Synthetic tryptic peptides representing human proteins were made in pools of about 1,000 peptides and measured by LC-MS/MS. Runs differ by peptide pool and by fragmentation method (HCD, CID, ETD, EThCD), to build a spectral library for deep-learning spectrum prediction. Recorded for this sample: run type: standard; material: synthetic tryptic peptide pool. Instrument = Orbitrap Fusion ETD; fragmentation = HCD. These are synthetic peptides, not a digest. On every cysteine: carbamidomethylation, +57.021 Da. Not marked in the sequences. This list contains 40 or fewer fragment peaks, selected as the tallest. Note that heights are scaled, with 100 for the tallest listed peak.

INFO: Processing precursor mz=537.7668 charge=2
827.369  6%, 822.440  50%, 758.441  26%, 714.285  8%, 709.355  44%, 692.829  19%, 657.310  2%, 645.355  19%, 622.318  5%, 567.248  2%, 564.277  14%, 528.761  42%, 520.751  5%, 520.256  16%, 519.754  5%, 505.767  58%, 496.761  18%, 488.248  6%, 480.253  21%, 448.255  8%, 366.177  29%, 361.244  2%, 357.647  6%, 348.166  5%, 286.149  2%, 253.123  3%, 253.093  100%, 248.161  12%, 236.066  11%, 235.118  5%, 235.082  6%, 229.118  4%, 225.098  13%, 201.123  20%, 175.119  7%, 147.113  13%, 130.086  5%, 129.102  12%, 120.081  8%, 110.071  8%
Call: DHLSNM[Oxidation]LTK
ID confidence: confident, 99%
Precursor mass error: +1.4 ppm
Explained intensity: 81%
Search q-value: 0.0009
Cleavage: one end was not made by the enzyme
Peaks accounted for:
827.369  6% "b7+", 822.440  50% "y7+", 758.441  26% "y7-CH4SO+", 714.285  8% "b6+", 709.355  44% "y6+", 692.829  19% "unknown", 657.310  2% "unknown", 645.355  19% "y6-CH4SO+", 622.318  5% "y5+", 567.248  2% "b5+", 564.277  14% "unknown", 528.761  42% "prec-H2O++", 520.751  5% "unknown", 520.256  16% "unknown", 519.754  5% "unknown", 505.767  58% "prec-CH4SO++", 496.761  18% "unknown", 488.248  6% "unknown", 480.253  21% "y8++", 448.255  8% "y8-CH4SO++", 366.177  29% "b3+", 361.244  2% "y3+", 357.647  6% "b6++", 348.166  5% "b3-H2O+", 286.149  2% "unknown", 253.123  3% "unknown", 253.093  100% "b2+", 248.161  12% "y2+", 236.066  11% "unknown", 235.118  5% "unknown", 235.082  6% "b2-H2O+", 229.118  4% "unknown", 225.098  13% "a2+", 201.123  20% "internal-LS", 175.119  7% "unknown", 147.113  13% "y1+", 130.086  5% "y1-NH3+", 129.102  12% "y1-H2O+", 120.081  8% "unknown", 110.071  8% "Imm-H"